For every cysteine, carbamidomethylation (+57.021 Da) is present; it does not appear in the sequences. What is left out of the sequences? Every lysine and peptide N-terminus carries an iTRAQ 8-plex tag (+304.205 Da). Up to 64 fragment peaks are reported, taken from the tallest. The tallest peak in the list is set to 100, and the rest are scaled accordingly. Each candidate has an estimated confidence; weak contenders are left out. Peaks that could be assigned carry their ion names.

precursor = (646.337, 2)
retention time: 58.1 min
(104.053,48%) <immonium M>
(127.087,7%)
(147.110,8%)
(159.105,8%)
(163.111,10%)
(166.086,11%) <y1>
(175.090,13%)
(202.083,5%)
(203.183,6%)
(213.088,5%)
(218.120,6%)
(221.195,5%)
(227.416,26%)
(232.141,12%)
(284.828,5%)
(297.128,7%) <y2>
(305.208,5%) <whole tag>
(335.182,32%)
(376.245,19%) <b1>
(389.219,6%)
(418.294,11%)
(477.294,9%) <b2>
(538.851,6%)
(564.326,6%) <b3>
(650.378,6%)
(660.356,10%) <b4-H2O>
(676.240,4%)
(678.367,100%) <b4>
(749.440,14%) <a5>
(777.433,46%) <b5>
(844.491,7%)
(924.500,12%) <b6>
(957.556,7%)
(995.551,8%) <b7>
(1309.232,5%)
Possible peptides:
#1 ATSNVFAMF: 99%
Modifications: only the fixed ones | Elemental formula: C52[13C]7H90N13[15N]O16S | Matched intensity: 60% | Bond coverage: 8 of 8 | Measured neutral mass: 1290.659 Da | Peptide ends: one end was not made by the enzyme | Order not shown by the fragments: none

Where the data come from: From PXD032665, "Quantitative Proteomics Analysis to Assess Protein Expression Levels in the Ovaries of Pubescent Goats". The sample originates from Capra hircus. The sample: strain: Anhui white goat; material: ovary; itraq mix: prepubertal and pubertal ovaries. The enzyme used for digestion was trypsin. Tandem mass spectra were obtained on Q Exactive HF.